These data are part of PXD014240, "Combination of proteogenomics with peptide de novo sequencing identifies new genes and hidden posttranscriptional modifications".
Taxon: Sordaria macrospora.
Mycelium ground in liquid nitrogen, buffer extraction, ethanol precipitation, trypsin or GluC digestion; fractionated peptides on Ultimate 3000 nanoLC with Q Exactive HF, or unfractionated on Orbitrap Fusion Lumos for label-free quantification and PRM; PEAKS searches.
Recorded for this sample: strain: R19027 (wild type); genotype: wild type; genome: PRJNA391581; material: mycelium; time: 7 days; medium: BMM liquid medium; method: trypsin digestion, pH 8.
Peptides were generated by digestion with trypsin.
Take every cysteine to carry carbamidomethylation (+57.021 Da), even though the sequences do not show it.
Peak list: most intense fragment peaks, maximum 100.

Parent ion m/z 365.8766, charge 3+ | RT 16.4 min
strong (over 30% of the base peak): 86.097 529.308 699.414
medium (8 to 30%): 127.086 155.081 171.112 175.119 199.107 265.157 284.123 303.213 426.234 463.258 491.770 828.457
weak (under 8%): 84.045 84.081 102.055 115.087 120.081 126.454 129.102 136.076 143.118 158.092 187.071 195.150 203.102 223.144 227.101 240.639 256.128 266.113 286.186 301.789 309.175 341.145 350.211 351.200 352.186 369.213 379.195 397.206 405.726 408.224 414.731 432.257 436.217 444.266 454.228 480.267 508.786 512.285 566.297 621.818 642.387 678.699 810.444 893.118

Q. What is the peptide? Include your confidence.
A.
1. IGPEGLPEKR 0.99

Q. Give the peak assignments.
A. 86.097: immonium L/I; 529.308: y4; 699.414: y6; 828.457: y7; 303.213: y2; 127.086: int(GP-28); 284.123: int(GPE); 491.770: y9(2+); 155.081: int(GP); 175.119: y1; 426.234: a5; 463.258: y8(2+); 171.112: b2; 265.157: y4(2+); 199.107: int(PE-28); 309.175: y8(3+); 227.101: int(PE); 143.118: a2; 642.387: y5; 369.213: a4; 405.726: y7-18(2+); 432.257: y3; 454.228: b5; 187.071: int(EG); 341.145: int(GPEG); 397.206: b4; 414.731: y7(2+); 102.055: immonium E; 810.444: y7-18; 350.211: y6(2+); 436.217: b5-18; 84.081: immonium K-17; 512.285: y4-17; 266.113: int(GPE-18); 379.195: b4-18; 84.045: immonium E-18; 158.092: y1-17; 286.186: y2-17